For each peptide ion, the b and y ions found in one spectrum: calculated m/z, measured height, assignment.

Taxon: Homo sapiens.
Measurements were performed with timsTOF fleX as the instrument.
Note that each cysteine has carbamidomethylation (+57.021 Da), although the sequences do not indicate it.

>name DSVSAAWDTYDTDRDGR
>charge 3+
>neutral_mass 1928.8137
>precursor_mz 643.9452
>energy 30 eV
864.385/65 "y15(2+)"
814.850/83 "y14(2+)"
719.343/62 "y6"
499.220/100 "y8(2+)"
//

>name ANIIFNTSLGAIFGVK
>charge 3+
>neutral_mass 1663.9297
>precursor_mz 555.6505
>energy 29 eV
1106.620/100 "y11"
992.578/16 "y10"
891.530/14 "y9"
861.446/47 "b8"
804.498/58 "y8"
//

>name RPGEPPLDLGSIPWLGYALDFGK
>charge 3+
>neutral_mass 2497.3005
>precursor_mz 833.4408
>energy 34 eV
1232.663/59 "b12"
1169.599/32 "y10"
1119.579/56 "b11"
1032.547/58 "b10"
1017.046/70 "b19(2+)"
983.520/51 "y9"
975.526/52 "b9"
960.504/66 "b18(2+)"
924.986/35 "b17(2+)"
870.436/64 "y8"
862.442/100 "b8"
//

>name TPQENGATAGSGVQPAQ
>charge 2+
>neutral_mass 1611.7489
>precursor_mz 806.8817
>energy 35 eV
1170.539/48 "b13"
1071.470/31 "b12"
1043.512/44 "y12"
1014.449/100 "b11"
986.490/97 "y11"
915.453/28 "y10"
870.395/36 "b9"
698.310/52 "b7"
570.252/41 "b5"
//

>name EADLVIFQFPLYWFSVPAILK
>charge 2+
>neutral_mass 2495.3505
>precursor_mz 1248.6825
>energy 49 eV
1273.683/69 "b11"
1063.546/100 "b9"
1060.619/36 "y9"
916.477/23 "b8"
874.540/11 "y8"
//

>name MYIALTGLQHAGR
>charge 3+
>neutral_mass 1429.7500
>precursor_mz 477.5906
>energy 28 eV
1023.569/17 "y10"
952.532/81 "y9"
839.448/100 "y8"
750.385/41 "b7"
738.401/41 "y7"
//

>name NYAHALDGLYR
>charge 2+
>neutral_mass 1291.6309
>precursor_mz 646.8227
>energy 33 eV
1178.595/83 "y10"
1118.526/100 "b10"
1015.532/53 "y9"
955.463/40 "b9"
944.495/50 "y8"
785.358/87 "b7"
//

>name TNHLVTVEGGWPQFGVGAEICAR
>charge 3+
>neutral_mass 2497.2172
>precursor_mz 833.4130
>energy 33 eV
1194.590/70 "b11"
1079.530/93 "y10"
1047.026/42 "b20(2+)"
1008.511/69 "b10"
932.462/83 "y9"
894.468/48 "b8"
861.934/100 "b16(2+)"
//

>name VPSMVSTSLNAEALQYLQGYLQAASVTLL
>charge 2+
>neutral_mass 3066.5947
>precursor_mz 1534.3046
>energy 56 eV
1216.588/100 "b12"
1135.636/32 "y11"
1087.545/82 "b11"
1078.614/53 "y10"
1016.508/80 "b10"
915.551/43 "y9"
902.465/17 "b9"
603.371/17 "y6"
//